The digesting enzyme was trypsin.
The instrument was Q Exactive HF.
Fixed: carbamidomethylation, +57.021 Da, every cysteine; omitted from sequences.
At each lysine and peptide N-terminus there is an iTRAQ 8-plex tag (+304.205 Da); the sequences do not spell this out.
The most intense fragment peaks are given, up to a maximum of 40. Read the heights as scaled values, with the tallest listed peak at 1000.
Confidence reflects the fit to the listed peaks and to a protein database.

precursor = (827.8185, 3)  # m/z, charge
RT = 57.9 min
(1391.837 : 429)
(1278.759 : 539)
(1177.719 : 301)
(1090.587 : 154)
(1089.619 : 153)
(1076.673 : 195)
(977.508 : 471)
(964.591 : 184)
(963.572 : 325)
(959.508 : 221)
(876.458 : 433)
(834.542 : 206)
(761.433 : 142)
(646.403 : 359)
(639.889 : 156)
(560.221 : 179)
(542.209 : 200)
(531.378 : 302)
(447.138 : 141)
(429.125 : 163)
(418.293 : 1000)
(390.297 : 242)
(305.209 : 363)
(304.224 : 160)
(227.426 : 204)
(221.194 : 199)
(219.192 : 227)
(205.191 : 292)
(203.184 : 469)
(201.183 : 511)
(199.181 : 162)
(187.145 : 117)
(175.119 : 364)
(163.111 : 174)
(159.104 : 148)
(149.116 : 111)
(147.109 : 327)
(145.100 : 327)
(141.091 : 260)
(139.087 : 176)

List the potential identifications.
ILDDDTIITTLENLKR
Reliability: very high, 99%

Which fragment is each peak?
175.12 [y1], 305.21 [tag ion], 390.30 [a1], 418.29 [b1], 531.38 [b2], 639.89 [y8^2+], 646.40 [b3], 761.43 [b4], 834.54 [y4], 876.46 [b5], 959.51 [b6-H2O], 963.57 [y5], 977.51 [b6], 1076.67 [y6], 1090.59 [b7], 1177.72 [y7], 1278.76 [y8], 1391.84 [y9]

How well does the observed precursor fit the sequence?
That is an error of +1.0 ppm, since the calculated m/z is 827.8177.

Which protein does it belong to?
Cytoplasmic dynein 1 heavy chain 1 (DYNC1H1, A0A452FYL3), residues 3755 to 3770.

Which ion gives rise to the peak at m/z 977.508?
m/z 977.508 = b6; the first 6 residues (ILDDDT), charge 1+.